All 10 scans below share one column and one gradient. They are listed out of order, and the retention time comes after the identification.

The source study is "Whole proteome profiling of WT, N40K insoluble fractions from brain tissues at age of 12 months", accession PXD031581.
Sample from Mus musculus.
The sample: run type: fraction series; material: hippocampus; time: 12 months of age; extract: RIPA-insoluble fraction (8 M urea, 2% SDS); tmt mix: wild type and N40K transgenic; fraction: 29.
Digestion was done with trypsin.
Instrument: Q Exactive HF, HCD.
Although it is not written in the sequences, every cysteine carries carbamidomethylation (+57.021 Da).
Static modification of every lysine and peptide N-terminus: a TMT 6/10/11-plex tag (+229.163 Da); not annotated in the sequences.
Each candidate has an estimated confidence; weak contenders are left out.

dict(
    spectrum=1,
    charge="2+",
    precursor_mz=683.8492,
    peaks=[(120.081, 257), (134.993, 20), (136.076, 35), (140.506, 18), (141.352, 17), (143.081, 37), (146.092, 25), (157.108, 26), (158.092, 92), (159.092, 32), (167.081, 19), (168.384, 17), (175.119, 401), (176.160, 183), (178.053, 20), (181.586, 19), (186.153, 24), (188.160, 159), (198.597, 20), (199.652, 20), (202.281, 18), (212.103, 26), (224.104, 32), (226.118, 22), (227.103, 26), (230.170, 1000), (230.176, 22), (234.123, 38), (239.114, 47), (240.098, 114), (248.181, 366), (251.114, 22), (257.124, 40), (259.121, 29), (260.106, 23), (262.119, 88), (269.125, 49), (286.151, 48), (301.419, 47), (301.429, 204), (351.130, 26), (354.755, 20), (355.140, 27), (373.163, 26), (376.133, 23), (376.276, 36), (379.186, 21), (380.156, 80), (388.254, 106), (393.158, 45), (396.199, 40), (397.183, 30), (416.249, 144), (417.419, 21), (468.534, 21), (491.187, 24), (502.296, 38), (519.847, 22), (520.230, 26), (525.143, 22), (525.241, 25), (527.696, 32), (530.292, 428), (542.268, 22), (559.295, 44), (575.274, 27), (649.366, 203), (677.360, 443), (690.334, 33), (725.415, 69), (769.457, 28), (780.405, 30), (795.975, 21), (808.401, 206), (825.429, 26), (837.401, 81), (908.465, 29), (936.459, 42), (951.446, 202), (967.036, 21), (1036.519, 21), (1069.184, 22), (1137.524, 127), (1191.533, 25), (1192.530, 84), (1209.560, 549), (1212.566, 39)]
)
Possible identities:
1. WNFMQQQR	firm, 99%
Fragment matches:
  120.081 imm F
  157.108 y1-H2O
  158.092 y1-NH3
  159.092 imm W
  175.119 y1
  230.170 cleaved tag
  286.151 y2-NH3
  388.254 a1
  393.158 int. NFM
  416.249 b1
  502.296 a2
  530.292 b2
  542.268 y4-NH3
  559.295 y4
  649.366 a3
  677.360 b3
  690.334 y5
  780.405 a4
  808.401 b4
  837.401 y6
  908.465 a5
  936.459 b5
  951.446 y7
Retention time: 55.7 min

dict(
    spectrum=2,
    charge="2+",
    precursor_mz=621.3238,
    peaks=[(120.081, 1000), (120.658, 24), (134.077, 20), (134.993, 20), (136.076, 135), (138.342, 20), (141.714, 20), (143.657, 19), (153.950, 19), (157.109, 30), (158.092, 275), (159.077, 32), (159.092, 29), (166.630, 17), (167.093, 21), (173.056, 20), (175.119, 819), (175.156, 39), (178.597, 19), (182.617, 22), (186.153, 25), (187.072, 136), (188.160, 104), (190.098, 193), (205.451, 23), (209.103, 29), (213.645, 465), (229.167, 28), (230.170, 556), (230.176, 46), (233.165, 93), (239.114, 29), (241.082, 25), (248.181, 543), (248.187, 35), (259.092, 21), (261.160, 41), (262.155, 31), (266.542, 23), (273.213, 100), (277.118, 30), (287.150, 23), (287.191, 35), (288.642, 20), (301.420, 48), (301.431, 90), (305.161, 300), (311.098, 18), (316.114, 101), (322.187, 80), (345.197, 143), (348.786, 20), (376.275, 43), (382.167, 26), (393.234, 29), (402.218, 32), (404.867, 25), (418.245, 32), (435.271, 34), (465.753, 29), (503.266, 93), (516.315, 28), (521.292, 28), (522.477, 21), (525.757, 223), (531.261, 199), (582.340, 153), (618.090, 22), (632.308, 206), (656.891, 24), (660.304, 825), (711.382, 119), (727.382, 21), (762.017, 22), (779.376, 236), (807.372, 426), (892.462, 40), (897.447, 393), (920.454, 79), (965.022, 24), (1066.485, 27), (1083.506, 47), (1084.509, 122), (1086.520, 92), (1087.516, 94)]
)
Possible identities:
1. DGEEFLFR	firm, 99%
Fragment matches:
  120.081 imm F
  157.109 y1-H2O
  158.092 y1-NH3
  159.077 int. GE-CO
  175.119 y1
  187.072 int. GE
  230.170 cleaved tag
  233.165 int. FL-CO
  241.082 int. EE-H2O
  259.092 int. EE
  261.160 int. FL
  277.118 int. EF
  305.161 y2-NH3
  316.114 int. GEE
  322.187 y2
  345.197 b1
  402.218 b2
  418.245 y3-NH3
  435.271 y3
  503.266 a3
  531.261 b3
  582.340 y4
  632.308 a4
  660.304 b4
  711.382 y5
  779.376 a5
  807.372 b5
  892.462 a6
  897.447 y7
  920.454 b6
Retention time: 60.0 min

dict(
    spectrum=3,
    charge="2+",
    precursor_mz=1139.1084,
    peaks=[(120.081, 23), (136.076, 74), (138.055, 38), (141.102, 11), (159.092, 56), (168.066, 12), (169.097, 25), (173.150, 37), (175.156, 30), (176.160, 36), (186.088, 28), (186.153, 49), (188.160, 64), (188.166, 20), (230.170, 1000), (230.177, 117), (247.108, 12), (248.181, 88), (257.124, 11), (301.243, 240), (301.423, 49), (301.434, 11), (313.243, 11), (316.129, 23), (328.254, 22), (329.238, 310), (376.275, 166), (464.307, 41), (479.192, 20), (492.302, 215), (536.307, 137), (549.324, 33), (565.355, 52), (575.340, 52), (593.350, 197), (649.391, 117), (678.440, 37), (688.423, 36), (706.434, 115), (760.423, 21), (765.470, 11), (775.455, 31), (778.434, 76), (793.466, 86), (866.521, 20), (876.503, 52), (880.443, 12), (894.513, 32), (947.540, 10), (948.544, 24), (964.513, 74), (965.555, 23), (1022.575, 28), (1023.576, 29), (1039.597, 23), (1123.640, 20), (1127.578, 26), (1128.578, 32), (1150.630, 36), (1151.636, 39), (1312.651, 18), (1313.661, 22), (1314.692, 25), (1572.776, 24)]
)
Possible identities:
1. VYTLSTAGQYWELCK	firm, 99%
Fragment matches:
  136.076 imm Y
  159.092 imm W
  186.088 int. GQ
  230.170 cleaved tag
  257.124 int. AGQ
  301.243 a1
  316.129 int. WE
  329.238 b1
  376.275 y1
  464.307 a2
  479.192 int. YWE
  492.302 b2
  536.307 y2
  565.355 a3
  575.340 b3-H2O
  593.350 b3
  649.391 y3
  678.440 a4
  688.423 b4-H2O
  706.434 b4
  760.423 y4-H2O
  765.470 a5
  775.455 b5-H2O
  778.434 y4
  793.466 b5
  866.521 a6
  876.503 b6-H2O
  894.513 b6
  947.540 b7-H2O
  964.513 y5
  965.555 b7
  1022.575 b8
  1023.576 b8 13C
  1127.578 y6
  1128.578 y6 13C
  1150.630 b9
  1151.636 b9 13C
  1312.651 y8
  1313.661 y8 13C
Retention time: 91.4 min

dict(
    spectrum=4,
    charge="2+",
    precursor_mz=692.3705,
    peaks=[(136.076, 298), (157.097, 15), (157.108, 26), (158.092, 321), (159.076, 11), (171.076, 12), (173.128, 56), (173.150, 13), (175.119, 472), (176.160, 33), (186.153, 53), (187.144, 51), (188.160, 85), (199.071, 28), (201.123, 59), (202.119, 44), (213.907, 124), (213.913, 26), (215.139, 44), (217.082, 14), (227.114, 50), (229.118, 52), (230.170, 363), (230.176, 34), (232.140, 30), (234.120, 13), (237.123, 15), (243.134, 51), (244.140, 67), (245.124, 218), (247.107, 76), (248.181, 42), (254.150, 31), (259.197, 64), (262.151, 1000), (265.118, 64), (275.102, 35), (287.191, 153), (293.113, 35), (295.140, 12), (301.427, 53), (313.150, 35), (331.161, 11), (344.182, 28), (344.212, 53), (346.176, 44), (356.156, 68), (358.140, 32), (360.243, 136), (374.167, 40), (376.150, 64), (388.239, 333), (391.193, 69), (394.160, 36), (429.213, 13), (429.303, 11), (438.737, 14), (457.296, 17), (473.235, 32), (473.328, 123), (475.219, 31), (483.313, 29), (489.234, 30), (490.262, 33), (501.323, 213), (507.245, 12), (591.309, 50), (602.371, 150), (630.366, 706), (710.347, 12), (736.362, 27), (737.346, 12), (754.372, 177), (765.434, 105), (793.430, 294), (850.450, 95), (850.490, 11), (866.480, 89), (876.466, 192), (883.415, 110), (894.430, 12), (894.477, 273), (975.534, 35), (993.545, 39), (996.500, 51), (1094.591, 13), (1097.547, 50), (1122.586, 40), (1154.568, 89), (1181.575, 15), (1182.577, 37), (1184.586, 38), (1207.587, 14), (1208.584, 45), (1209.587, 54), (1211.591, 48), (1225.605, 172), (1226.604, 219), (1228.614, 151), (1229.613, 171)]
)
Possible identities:
1. GTIEYTVESR	firm, 99%
Fragment matches:
  136.076 imm Y
  157.108 y1-H2O
  158.092 y1-NH3
  173.128 int. TV-CO
  175.119 y1
  187.144 int. TI-CO
  199.071 int. ES-H2O
  201.123 int. TV
  215.139 int. TI
  217.082 int. ES
  229.118 int. VE
  230.170 cleaved tag
  237.123 int. YT-CO
  243.134 int. IE
  244.140 y2-H2O
  245.124 y2-NH3
  247.107 int. YT-H2O
  259.197 a1
  262.151 y2
  265.118 int. YT
  275.102 int. EY-H2O
  287.191 b1
  293.113 int. EY
  344.182 int. TIE
  360.243 a2
  374.167 y3-NH3
  376.150 int. EYT-H2O
  388.239 b2
  391.193 y3
  394.160 int. EYT
  473.235 y4-NH3
  473.328 a3
  483.313 b3-H2O
  490.262 y4
  501.323 b3
  507.245 int. TIEY
  591.309 y5
  602.371 a4
  630.366 b4
  736.362 y6-H2O
  737.346 y6-NH3
  754.372 y6
  765.434 a5
  793.430 b5
  866.480 a6
  876.466 b6-H2O
  883.415 y7
  894.477 b6
  975.534 b7-H2O
  993.545 b7
  996.500 y8
  1094.591 a8
  1097.547 y9
  1122.586 b8
Retention time: 34.5 min

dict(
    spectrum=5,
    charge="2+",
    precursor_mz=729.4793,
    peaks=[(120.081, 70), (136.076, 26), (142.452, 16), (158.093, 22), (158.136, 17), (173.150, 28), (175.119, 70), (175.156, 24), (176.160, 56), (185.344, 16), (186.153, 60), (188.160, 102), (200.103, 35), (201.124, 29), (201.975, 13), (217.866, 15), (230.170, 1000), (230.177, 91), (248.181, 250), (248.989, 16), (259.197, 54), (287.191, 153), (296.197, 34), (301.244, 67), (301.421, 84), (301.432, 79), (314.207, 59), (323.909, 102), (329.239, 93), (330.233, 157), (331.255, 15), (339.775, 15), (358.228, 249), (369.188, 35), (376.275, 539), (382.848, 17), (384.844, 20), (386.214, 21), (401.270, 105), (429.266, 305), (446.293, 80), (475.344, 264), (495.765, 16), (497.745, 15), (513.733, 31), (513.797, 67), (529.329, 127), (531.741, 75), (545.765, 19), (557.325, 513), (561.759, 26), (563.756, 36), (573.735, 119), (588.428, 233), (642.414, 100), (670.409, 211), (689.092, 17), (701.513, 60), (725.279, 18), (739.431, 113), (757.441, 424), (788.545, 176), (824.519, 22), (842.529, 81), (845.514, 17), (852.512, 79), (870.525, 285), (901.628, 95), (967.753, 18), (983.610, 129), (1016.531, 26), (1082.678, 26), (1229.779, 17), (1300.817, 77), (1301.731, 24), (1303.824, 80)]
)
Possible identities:
1. GAAQLSILVK	firm, 99%
Fragment matches:
  200.103 int. AQ
  201.124 int. LS
  230.170 cleaved tag
  259.197 a1
  287.191 b1
  296.197 int. LSI-H2O
  314.207 int. LSI
  330.233 a2
  358.228 b2
  376.275 y1
  401.270 a3
  429.266 b3
  475.344 y2
  529.329 a4
  557.325 b4
  588.428 y3
  642.414 a5
  670.409 b5
  701.513 y4
  739.431 b6-H2O
  757.441 b6
  788.545 y5
  842.529 a7
  852.512 b7-H2O
  870.525 b7
  901.628 y6
  983.610 b8
  1082.678 b9
Retention time: 82.2 min

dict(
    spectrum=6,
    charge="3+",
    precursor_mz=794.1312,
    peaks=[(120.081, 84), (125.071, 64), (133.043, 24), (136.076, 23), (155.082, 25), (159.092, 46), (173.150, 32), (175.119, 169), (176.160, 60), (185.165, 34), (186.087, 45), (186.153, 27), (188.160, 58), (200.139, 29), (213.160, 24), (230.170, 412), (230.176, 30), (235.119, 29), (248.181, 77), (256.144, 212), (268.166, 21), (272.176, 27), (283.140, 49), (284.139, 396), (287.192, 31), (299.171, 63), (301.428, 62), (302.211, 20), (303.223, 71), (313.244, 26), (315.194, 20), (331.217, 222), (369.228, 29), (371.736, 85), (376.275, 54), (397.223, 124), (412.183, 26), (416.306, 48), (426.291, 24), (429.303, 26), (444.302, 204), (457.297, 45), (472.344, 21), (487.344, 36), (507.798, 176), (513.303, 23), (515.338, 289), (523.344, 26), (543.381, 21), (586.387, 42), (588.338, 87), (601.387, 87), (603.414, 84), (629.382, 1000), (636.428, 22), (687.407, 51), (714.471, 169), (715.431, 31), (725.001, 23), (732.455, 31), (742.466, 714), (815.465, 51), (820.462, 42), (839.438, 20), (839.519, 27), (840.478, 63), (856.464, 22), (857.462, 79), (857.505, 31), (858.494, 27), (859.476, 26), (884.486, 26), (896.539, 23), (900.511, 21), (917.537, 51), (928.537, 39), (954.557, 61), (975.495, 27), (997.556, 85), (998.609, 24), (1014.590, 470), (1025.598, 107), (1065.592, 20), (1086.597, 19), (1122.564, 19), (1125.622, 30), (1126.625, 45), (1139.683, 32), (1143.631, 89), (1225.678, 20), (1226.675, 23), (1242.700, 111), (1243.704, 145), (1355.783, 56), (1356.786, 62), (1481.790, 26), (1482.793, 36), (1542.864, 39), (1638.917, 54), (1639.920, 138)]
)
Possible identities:
1. TLANLPWIVEPGQEAKR	firm, 99%
Fragment matches:
  155.082 int. PG
  159.092 imm W
  175.119 y1
  185.165 int. IV-CO
  186.087 int. AN
  213.160 int. IV
  230.170 cleaved tag
  256.144 int. PW-CO
  283.140 int. PGQ
  284.139 int. PW
  299.171 int. LAN
  302.211 y3++
  303.223 a1
  331.217 b1
  397.223 int. LPW
  412.183 int. EPGQ
  416.306 a2
  426.291 b2-H2O
  429.303 int. AK
  444.302 b2
  487.344 a3
  507.798 y7++
  515.338 b3
  586.387 y3-NH3
  601.387 a4
  603.414 y3
  629.382 b4
  714.471 a5
  715.431 y4-NH3
  732.455 y4
  742.466 b5
  839.519 b6
  840.478 int. PGQEAK
  900.511 y6-NH3
  917.537 y6
  997.556 y7-NH3
  1014.590 y7
  1025.598 b7
  1125.622 y8-H2O
  1143.631 y8
  1225.678 y9-NH3
  1226.675 y9-NH3 13C
  1242.700 y9
  1243.704 y9 13C
  1355.783 y10
  1356.786 y10 13C
  1638.917 y12
Retention time: 91.1 min

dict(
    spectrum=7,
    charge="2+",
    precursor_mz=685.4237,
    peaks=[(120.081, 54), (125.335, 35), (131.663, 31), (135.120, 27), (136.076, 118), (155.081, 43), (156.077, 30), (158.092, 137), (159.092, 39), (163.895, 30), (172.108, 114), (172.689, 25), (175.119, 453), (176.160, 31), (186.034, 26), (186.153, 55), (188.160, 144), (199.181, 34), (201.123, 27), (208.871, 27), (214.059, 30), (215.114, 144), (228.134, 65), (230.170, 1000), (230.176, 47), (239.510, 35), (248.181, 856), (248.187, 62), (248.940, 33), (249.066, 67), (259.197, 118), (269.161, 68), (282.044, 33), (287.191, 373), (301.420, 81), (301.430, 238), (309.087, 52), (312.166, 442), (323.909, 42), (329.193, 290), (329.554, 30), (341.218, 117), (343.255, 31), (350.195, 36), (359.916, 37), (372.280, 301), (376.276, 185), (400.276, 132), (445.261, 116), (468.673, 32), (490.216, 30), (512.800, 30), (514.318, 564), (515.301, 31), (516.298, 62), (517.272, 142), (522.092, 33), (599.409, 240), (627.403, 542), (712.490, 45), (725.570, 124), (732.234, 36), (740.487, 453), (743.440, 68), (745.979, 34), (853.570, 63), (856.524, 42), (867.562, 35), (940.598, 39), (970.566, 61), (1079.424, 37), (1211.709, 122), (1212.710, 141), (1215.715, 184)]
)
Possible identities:
1. GINILISTPGR	firm, 99%
Fragment matches:
  155.081 int. PG
  158.092 y1-NH3
  175.119 y1
  201.123 int. IS
  215.114 y2-NH3
  228.134 int. IN
  230.170 cleaved tag
  259.197 a1
  287.191 b1
  312.166 y3-NH3
  329.193 y3
  341.218 int. INI
  372.280 a2
  400.276 b2
  514.318 b3
  517.272 y5
  599.409 a4
  627.403 b4
  712.490 a5
  740.487 b5
  743.440 y7
  853.570 b6
  856.524 y8
  940.598 b7
  970.566 y9
Retention time: 77.4 min

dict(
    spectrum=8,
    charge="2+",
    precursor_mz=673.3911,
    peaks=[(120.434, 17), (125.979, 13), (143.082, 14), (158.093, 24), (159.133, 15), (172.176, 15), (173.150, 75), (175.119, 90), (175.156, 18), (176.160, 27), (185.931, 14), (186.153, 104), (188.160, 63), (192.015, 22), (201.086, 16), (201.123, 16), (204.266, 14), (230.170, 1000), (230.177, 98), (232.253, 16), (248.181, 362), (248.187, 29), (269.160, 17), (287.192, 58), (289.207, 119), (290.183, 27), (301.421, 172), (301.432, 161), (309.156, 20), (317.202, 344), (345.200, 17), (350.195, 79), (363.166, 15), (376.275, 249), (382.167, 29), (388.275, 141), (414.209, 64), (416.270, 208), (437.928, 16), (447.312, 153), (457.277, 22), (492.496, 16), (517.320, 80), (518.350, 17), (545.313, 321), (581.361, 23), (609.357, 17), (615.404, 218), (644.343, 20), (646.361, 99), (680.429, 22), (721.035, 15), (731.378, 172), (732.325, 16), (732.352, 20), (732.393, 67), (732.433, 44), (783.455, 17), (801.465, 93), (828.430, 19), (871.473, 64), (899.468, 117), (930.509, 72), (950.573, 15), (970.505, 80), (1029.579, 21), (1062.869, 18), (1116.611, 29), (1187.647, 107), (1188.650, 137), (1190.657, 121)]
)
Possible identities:
1. SVEEGPAAK	firm, 99%
Fragment matches:
  143.082 int. AA
  230.170 cleaved tag
  289.207 a1
  317.202 b1
  376.275 y1
  388.275 a2
  416.270 b2
  447.312 y2
  517.320 a3
  518.350 y3
  545.313 b3
  615.404 y4
  731.378 b5
  783.455 y6-H2O
  801.465 y6
  828.430 b6
  871.473 a7
  899.468 b7
  930.509 y7
  970.505 b8
  1029.579 y8
Retention time: 25.9 min

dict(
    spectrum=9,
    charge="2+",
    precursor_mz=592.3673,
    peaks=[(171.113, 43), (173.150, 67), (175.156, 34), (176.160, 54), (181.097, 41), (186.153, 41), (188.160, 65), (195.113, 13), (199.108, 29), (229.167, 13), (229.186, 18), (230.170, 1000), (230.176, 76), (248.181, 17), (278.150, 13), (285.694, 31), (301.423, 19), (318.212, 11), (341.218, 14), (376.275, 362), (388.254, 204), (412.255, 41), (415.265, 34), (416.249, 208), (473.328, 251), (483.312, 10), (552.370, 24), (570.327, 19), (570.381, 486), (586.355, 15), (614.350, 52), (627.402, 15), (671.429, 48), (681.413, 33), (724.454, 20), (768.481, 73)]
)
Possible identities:
1. MVPGPPK	firm, 98%
Fragment matches:
  230.170 cleaved tag
  376.275 y1
  473.328 y2
  552.370 y3-H2O
  570.381 y3
  586.355 a4
  614.350 b4
  627.402 y4
  724.454 y5
Retention time: 49.2 min

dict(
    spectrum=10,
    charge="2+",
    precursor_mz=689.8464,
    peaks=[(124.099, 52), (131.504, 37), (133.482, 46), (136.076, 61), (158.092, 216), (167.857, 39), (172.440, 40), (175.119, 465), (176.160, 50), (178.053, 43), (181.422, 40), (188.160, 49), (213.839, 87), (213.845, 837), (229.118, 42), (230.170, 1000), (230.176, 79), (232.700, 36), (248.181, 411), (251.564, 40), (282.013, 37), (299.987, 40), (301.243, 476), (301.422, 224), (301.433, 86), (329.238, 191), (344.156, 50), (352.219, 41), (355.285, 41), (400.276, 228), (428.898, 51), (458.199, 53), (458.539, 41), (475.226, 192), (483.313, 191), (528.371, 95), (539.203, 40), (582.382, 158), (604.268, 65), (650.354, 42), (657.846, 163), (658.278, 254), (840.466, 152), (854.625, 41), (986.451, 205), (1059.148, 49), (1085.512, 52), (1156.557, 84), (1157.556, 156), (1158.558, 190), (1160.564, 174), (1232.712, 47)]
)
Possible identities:
1. VAM(+15.99)VEENGER	firm, 99%
Fragment matches:
  158.092 y1-NH3
  175.119 y1
  230.170 cleaved tag
  301.243 a1
  329.238 b1
  344.156 y3-NH3
  400.276 b2
  458.199 y4-NH3
  475.226 y4
  483.313 b3-CH4SO
  582.382 b4-CH4SO
  604.268 y5
  657.846 precursor-CH4SO++
  840.466 b6-CH4SO
  986.451 y9-CH4SO
Retention time: 22.8 min